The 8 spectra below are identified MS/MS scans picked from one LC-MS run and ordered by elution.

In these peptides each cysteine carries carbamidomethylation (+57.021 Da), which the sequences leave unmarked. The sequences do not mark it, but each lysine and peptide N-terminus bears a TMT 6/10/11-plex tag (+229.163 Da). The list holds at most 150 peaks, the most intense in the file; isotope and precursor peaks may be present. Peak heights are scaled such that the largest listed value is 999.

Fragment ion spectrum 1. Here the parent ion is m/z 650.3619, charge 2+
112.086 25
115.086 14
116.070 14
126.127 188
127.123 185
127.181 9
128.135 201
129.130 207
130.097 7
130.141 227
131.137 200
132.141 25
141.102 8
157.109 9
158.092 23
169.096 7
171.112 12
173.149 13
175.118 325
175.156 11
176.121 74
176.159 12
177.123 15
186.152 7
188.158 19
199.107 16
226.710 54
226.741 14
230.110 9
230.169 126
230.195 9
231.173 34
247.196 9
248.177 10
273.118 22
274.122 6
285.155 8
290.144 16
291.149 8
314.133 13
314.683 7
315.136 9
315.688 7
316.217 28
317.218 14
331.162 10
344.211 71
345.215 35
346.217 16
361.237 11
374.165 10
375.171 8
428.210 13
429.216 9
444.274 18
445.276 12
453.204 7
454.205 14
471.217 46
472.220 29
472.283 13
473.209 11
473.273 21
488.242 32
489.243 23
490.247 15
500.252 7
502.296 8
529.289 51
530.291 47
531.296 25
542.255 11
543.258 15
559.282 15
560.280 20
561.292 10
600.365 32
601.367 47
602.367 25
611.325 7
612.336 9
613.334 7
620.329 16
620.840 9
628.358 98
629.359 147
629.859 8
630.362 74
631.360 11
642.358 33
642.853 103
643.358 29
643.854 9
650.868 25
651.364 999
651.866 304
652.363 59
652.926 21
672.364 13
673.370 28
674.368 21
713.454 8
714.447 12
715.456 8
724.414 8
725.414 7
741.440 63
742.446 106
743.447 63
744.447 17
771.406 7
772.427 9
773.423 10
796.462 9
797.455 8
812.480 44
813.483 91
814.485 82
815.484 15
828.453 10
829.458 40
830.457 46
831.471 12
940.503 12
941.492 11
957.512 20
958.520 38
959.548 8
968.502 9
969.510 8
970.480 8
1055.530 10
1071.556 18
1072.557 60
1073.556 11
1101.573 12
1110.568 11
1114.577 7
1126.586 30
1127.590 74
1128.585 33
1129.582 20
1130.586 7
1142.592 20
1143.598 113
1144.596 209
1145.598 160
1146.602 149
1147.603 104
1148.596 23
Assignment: NQGVIAPTDR 99%
Fragment annotation:
175.118 y1
290.144 y2
488.242 y4
559.282 y5
672.364 y6
828.453 y8
344.211 b1
529.289 b3
628.358 b4
741.440 b5
812.480 b6
157.109 y1-H2O
158.092 y1-NH3
273.118 y2-NH3
374.165 y3-NH3
471.217 y4-NH3
542.255 y5-NH3
611.325 b4-NH3
724.414 b5-NH3
316.217 a1
444.274 a2
600.365 a4
713.454 a5
285.155 internal QGV
314.133 internal PTD
112.086 imm(R-NH3)
230.169 cleaved tag
126.127 tag reporter
127.123 tag reporter
128.135 tag reporter
129.130 tag reporter
130.141 tag reporter
131.137 tag reporter
132.141 tag reporter iso1
176.121 y1 iso1
177.123 y1 iso2
231.173 cleaved tag iso1
274.122 y2-NH3 iso1
317.218 a1 iso1
345.215 b1 iso1
346.217 b1 iso2
472.220 y4-NH3 iso1
725.414 b5-NH3 iso1

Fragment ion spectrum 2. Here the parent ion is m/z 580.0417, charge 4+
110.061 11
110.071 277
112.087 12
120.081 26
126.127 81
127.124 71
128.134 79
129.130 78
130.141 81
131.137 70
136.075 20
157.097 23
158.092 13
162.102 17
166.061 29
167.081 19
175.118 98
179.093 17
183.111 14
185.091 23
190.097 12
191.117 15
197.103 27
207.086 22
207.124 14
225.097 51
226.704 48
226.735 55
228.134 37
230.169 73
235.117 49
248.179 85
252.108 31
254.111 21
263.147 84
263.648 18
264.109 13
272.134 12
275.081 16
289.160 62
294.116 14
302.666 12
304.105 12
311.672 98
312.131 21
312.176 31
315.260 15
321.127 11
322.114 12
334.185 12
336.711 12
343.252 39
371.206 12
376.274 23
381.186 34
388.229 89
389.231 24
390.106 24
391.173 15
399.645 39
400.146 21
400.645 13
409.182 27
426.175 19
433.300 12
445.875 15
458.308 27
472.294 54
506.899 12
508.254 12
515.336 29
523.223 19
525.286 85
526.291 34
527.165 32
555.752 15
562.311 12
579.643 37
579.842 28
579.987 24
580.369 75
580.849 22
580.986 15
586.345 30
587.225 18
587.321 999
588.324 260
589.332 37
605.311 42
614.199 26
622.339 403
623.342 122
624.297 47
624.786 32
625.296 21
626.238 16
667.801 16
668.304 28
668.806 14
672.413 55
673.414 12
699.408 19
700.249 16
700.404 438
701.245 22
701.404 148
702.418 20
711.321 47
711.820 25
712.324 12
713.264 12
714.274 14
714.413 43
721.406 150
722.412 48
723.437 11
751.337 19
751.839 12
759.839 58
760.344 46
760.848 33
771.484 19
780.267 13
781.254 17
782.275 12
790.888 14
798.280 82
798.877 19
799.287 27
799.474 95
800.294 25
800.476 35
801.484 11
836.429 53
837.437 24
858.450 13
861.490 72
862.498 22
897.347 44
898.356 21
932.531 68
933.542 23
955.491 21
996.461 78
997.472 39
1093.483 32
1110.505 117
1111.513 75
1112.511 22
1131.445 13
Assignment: LEDIVPSSHNCDVPHVNR 99%
Fragment annotation:
175.118 y1
289.160 y2
388.229 y3
525.286 y4
263.147 y4²⁺
622.339 y5
311.672 y5²⁺
721.406 y6
836.429 y7
996.461 y8
1110.505 y9
555.752 y9²⁺
667.801 y11²⁺
711.321 y12²⁺
759.839 y13²⁺
506.899 y13³⁺
343.252 b1
472.294 b2
587.321 b3
700.404 b4
799.474 b5
798.877 b12²⁺
158.092 y1-NH3
272.134 y2-NH3
371.206 y3-NH3
605.311 y5-NH3
1093.483 y9-NH3
751.337 y13-NH3²⁺
315.260 a1
672.413 a4
771.484 a5
157.097 internal PS-CO
167.081 internal PS-H2O
185.091 internal PS
197.103 internal SH-CO
207.086 internal SH-H2O
207.124 internal PH-CO
225.097 internal SH
235.117 internal PH
252.108 internal HN
275.081 internal NC
294.116 internal SSH-H2O
312.131 internal SSH
334.185 internal VPH
390.106 internal NCD
409.182 internal PSSH
426.175 internal SSHN
523.223 internal PSSHN
527.165 internal HNCD
110.071 imm(H)
112.087 imm(R-NH3)
230.169 cleaved tag
126.127 tag reporter
127.124 tag reporter
128.134 tag reporter
129.130 tag reporter
130.141 tag reporter
131.137 tag reporter
263.648 y4²⁺ iso1
312.176 y5²⁺ iso1
389.231 y3 iso1
526.291 y4 iso1
588.324 b3 iso1
589.332 b3 iso2
623.342 y5 iso1
673.414 a4 iso1
701.404 b4 iso1
702.418 b4 iso2
711.820 y12²⁺ iso1
712.324 y12²⁺ iso2
722.412 y6 iso1
751.839 y13-NH3²⁺ iso1
760.344 y13²⁺ iso1
760.848 y13²⁺ iso2
800.476 b5 iso1
801.484 b5 iso2
837.437 y7 iso1
997.472 y8 iso1
1111.513 y9 iso1
1112.511 y9 iso2

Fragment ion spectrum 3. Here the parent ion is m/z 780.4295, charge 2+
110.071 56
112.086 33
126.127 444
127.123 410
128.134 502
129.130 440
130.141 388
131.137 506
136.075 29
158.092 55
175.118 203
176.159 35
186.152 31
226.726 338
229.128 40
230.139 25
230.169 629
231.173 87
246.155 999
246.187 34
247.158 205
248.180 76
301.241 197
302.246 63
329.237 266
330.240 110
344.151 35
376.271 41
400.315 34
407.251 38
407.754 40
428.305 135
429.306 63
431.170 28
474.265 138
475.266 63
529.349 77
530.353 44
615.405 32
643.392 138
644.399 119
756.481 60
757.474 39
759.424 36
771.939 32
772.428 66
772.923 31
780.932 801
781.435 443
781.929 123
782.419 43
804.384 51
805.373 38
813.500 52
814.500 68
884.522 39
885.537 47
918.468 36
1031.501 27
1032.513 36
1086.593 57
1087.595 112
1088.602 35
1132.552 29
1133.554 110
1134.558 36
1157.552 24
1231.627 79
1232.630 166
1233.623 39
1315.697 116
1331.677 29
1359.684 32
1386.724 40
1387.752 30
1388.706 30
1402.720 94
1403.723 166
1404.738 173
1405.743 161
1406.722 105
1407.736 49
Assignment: VVTNLGASDIDAR 99%
Fragment annotation:
175.118 y1
246.155 y2
474.265 y4
804.384 y8
1031.501 y10
1132.552 y11
1231.627 y12
329.237 b1
428.305 b2
529.349 b3
643.392 b4
756.481 b5
813.500 b6
1086.593 b9
158.092 y1-NH3
229.128 y2-NH3
344.151 y3-NH3
301.241 a1
400.315 a2
615.405 a4
431.170 internal SDID
112.086 imm(R-NH3)
230.169 cleaved tag
126.127 tag reporter
127.123 tag reporter
128.134 tag reporter
129.130 tag reporter
130.141 tag reporter
131.137 tag reporter
231.173 cleaved tag iso1
247.158 y2 iso1
302.246 a1 iso1
330.240 b1 iso1
429.306 b2 iso1
475.266 y4 iso1
530.353 b3 iso1
644.399 b4 iso1
757.474 b5 iso1

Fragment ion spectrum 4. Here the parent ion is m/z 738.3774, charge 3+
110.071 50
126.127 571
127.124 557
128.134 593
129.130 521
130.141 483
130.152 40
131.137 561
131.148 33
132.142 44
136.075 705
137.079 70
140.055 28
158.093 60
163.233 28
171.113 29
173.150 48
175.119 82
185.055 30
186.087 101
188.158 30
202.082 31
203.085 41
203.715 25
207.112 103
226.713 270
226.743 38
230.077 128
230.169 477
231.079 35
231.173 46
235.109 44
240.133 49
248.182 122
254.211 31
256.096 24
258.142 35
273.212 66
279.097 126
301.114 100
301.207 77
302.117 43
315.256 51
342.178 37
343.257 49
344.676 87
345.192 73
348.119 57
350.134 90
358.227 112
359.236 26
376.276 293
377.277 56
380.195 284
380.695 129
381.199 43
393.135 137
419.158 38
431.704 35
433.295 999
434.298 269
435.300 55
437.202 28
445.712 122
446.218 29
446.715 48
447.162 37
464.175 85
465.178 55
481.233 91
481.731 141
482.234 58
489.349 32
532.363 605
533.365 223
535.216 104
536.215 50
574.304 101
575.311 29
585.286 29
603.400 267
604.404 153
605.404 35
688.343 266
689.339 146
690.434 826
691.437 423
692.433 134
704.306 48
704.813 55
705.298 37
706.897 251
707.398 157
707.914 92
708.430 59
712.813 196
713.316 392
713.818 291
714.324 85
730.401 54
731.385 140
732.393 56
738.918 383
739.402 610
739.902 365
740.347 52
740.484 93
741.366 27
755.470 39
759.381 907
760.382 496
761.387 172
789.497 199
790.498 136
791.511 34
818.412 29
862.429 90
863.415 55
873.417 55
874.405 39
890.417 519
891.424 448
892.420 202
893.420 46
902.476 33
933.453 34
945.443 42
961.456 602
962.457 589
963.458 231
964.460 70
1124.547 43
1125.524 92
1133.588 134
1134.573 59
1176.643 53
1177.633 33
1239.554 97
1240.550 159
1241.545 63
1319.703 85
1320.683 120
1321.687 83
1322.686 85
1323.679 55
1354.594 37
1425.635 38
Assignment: QSENAMAYDNAVSAVGK 99%
Fragment annotation:
376.276 y1
433.295 y2
532.363 y3
603.400 y4
690.434 y5
789.497 y6
358.227 b1
574.304 b3
688.343 b4
759.381 b5
890.417 b6
961.456 b7
1239.554 b9
741.366 b5-H2O
731.385 a5
862.429 a6
933.453 a7
158.093 internal NA-CO
171.113 internal AV
186.087 internal NA
202.082 internal DN-CO
203.085 internal AM
207.112 internal AY-CO
230.077 internal DN
235.109 internal AY
240.133 internal AVS-H2O
258.142 internal AVS
279.097 internal YD
301.114 internal DNA
350.134 internal AYD
393.135 internal YDN
464.175 internal AYDN
136.075 imm(Y)
230.169 cleaved tag
126.127 tag reporter
127.124 tag reporter
128.134 tag reporter
129.130 tag reporter
130.141 tag reporter
131.137 tag reporter
131.148 tag reporter
132.142 tag reporter iso1
137.079 imm(Y) iso1
231.079 internal DN iso1
231.173 cleaved tag iso1
302.117 internal DNA iso1
359.236 b1 iso1
377.277 y1 iso1
434.298 y2 iso1
435.300 y2 iso2
465.178 internal AYDN iso1
533.365 y3 iso1
575.311 b3 iso1
604.404 y4 iso1
605.404 y4 iso2
689.339 b4 iso1
691.437 y5 iso1
692.433 y5 iso2
732.393 a5 iso1
760.382 b5 iso1
761.387 b5 iso2
790.498 y6 iso1
791.511 y6 iso2
891.424 b6 iso1
892.420 b6 iso2
893.420 b6 iso3
962.457 b7 iso1
963.458 b7 iso2
964.460 b7 iso3

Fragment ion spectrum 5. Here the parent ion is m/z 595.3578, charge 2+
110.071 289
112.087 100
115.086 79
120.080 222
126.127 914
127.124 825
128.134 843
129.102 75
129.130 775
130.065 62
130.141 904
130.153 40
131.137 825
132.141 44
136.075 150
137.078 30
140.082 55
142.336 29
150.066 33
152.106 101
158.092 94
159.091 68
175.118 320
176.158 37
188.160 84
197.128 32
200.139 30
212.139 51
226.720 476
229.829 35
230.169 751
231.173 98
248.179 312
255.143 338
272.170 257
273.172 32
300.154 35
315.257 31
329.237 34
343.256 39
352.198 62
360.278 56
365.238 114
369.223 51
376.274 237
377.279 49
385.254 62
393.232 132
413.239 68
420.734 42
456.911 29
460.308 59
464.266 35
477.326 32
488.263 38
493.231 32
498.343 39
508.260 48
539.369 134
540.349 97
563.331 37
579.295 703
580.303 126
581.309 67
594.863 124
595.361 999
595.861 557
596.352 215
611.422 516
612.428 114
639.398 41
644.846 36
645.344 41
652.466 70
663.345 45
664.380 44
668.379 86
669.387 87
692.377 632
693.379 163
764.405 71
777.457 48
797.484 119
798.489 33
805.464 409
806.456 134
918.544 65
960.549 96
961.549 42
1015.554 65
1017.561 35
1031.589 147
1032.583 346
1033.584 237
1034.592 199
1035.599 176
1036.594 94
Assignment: YADIIIPR 99%
Fragment annotation:
175.118 y1
272.170 y2
385.254 y3
498.343 y4
611.422 y5
797.484 y7
393.232 b1
464.266 b2
579.295 b3
692.377 b4
805.464 b5
918.544 b6
158.092 y1-NH3
255.143 y2-NH3
365.238 a1
664.380 a4
777.457 a5
595.361 prec²⁺
300.154 internal ADI
413.239 internal ADII
112.087 imm(R-NH3)
136.075 imm(Y)
230.169 cleaved tag
126.127 tag reporter
127.124 tag reporter
128.134 tag reporter
129.130 tag reporter
130.141 tag reporter
131.137 tag reporter
132.141 tag reporter iso1
137.078 imm(Y) iso1
231.173 cleaved tag iso1
273.172 y2 iso1
580.303 b3 iso1
581.309 b3 iso2
595.861 prec²⁺ iso1
596.352 prec²⁺ iso2
612.428 y5 iso1
693.379 b4 iso1
798.489 y7 iso1
806.456 b5 iso1

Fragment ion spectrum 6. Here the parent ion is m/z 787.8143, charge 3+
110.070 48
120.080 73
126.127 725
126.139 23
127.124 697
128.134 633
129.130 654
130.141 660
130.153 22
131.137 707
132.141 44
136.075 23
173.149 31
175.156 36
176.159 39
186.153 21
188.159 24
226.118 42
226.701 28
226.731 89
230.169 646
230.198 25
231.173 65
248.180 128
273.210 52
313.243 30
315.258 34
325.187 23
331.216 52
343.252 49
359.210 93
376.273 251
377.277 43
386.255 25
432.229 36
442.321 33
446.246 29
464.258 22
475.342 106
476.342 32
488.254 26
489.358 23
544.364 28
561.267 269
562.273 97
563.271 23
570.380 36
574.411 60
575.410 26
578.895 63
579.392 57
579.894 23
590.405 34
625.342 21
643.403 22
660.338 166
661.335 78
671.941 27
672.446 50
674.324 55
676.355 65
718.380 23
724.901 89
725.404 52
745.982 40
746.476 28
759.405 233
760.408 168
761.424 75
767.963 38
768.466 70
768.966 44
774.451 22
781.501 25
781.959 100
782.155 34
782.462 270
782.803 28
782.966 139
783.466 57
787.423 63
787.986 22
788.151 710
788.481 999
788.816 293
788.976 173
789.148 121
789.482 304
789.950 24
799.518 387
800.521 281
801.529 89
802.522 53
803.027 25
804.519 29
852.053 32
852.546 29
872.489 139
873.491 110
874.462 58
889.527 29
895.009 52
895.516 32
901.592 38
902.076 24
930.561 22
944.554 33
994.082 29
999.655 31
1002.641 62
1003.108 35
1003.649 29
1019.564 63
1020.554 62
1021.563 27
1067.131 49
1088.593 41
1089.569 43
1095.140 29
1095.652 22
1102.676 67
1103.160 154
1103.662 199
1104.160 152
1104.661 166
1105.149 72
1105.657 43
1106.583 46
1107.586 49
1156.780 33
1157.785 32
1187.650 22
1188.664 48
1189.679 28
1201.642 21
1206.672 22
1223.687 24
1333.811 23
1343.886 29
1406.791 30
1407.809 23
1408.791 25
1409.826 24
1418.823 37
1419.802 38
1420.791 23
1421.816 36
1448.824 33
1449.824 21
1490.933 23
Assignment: ESDVVIFSVKPQVVK 99%
Fragment annotation:
376.273 y1
475.342 y2
574.411 y3
799.518 y5
1156.780 y6
578.895 y6²⁺
671.941 y8²⁺
359.210 b1
446.246 b2
561.267 b3
660.338 b4
759.405 b5
872.489 b6
1019.564 b7
1106.583 b8
781.959 b10²⁺
570.380 y6-NH3²⁺
1088.593 b8-H2O
1187.650 b9-H2O
331.216 a1
325.187 internal PQV
544.364 internal SVK
120.080 imm(F)
230.169 cleaved tag
126.127 tag reporter
127.124 tag reporter
128.134 tag reporter
129.130 tag reporter
130.141 tag reporter
131.137 tag reporter
132.141 tag reporter iso1
231.173 cleaved tag iso1
377.277 y1 iso1
476.342 y2 iso1
562.273 b3 iso1
563.271 b3 iso2
575.410 y3 iso1
579.392 y6²⁺ iso1
579.894 y6²⁺ iso2
661.335 b4 iso1
760.408 b5 iso1
761.424 b5 iso2
800.521 y5 iso1
801.529 y5 iso2
802.522 y5 iso3
873.491 b6 iso1
1020.554 b7 iso1
1021.563 b7 iso2
1107.586 b8 iso1
1157.785 y6 iso1

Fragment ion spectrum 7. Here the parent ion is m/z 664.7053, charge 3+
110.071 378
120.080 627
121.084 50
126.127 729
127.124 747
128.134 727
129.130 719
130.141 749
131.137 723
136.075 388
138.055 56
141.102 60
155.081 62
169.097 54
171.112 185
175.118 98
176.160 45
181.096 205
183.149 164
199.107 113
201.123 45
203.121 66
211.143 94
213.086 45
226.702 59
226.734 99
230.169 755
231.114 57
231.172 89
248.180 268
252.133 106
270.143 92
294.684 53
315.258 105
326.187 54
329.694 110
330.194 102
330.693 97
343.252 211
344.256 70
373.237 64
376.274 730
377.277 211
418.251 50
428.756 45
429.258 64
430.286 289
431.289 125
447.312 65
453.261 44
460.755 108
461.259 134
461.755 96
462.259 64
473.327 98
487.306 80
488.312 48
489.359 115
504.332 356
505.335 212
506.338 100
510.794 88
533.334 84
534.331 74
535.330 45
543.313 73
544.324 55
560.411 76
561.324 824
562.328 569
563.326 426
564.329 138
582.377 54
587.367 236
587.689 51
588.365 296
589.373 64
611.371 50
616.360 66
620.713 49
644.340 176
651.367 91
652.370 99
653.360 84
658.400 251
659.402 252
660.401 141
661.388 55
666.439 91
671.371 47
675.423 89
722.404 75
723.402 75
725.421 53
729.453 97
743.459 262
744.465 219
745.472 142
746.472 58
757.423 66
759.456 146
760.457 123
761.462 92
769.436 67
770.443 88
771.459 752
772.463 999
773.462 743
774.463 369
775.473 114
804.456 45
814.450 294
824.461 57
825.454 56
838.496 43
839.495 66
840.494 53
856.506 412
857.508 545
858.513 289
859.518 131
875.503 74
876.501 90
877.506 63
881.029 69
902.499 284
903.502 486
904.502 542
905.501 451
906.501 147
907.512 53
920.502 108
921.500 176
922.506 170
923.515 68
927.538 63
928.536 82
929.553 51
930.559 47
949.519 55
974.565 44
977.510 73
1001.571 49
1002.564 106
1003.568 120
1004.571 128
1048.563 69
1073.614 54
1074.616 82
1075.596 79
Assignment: ISMPIMVAPTAM[Oxidation]QK 99%
Fragment annotation:
376.274 y1
504.332 y2
651.367 y3
326.187 y3²⁺
722.404 y4
920.502 y6
460.755 y6²⁺
343.252 b1
430.286 b2
561.324 b3
771.459 b5
902.499 b6
1001.571 b7
487.306 y2-NH3
587.367 y3-CH4SO
658.400 y4-CH4SO
759.456 y5-CH4SO
856.506 y6-CH4SO
428.756 y6-CH4SO²⁺
927.538 y7-CH4SO
543.313 b3-H2O
315.258 a1
533.334 a3
743.459 a5
252.133 internal APT-H2O
270.143 internal APT
230.169 cleaved tag
126.127 tag reporter
127.124 tag reporter
128.134 tag reporter
129.130 tag reporter
130.141 tag reporter
131.137 tag reporter
231.172 cleaved tag iso1
344.256 b1 iso1
377.277 y1 iso1
431.289 b2 iso1
488.312 y2-NH3 iso1
505.335 y2 iso1
506.338 y2 iso2
544.324 b3-H2O iso1
562.328 b3 iso1
563.326 b3 iso2
564.329 b3 iso3
744.465 a5 iso1
745.472 a5 iso2
746.472 a5 iso3
760.457 y5-CH4SO iso1
761.462 y5-CH4SO iso2

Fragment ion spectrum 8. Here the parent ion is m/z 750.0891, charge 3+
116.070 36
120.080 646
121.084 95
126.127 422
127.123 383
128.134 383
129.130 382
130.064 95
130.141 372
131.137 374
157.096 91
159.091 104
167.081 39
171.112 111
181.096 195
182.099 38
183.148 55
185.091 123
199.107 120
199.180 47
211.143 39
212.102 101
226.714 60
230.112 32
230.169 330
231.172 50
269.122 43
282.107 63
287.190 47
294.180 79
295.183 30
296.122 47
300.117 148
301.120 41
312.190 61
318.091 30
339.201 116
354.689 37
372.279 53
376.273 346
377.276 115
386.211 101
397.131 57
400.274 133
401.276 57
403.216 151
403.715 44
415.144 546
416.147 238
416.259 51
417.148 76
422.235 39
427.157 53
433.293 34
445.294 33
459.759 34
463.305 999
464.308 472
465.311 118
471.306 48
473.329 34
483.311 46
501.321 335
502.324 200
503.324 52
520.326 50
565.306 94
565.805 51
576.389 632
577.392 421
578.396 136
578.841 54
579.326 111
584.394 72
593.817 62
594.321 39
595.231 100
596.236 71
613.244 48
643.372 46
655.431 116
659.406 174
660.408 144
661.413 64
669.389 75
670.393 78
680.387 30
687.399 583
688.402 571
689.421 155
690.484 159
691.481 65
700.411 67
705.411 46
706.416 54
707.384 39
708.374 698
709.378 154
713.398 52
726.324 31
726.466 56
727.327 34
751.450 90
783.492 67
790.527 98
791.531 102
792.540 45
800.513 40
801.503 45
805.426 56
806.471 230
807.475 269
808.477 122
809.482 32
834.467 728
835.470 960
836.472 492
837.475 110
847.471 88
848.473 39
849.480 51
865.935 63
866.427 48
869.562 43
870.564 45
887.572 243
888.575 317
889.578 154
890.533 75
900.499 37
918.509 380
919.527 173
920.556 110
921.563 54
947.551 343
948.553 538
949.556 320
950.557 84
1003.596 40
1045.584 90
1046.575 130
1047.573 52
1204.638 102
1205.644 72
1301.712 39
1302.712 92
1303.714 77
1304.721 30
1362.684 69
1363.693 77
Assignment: GLTWFIPSDDPTLISK 99%
Fragment annotation:
376.273 y1
463.305 y2
576.389 y3
790.527 y5
887.572 y6
1301.712 y10
287.190 b1
400.274 b2
501.321 b3
687.399 b4
834.467 b5
947.551 b6
445.294 y2-H2O
869.562 y6-H2O
483.311 b3-H2O
669.389 b4-H2O
372.279 a2
473.329 a3
659.406 a4
806.471 a5
282.107 internal PSD-H2O
294.180 internal PTL-H2O
300.117 internal PSD
312.190 internal PTL
318.091 internal SDD
415.144 internal PSDD
613.244 internal PSDDPT
120.080 imm(F)
159.091 imm(W)
230.169 cleaved tag
126.127 tag reporter
127.123 tag reporter
128.134 tag reporter
129.130 tag reporter
130.141 tag reporter
131.137 tag reporter
121.084 imm(F) iso1
231.172 cleaved tag iso1
295.183 internal PTL-H2O iso1
301.120 internal PSD iso1
377.276 y1 iso1
401.276 b2 iso1
416.147 internal PSDD iso1
417.148 internal PSDD iso2
464.308 y2 iso1
465.311 y2 iso2
502.324 b3 iso1
503.324 b3 iso2
577.392 y3 iso1
578.396 y3 iso2
660.408 a4 iso1
661.413 a4 iso2
870.564 y6-H2O iso1

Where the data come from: Sample organism: Arabidopsis thaliana. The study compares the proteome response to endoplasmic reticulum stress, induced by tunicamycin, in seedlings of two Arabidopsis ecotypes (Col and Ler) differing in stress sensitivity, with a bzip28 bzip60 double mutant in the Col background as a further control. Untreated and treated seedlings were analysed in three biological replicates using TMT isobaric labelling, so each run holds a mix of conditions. Sample conditions: material: whole seedlings. Protease used: trypsin. Precursors were fragmented using HCD; instrument: Q Exactive.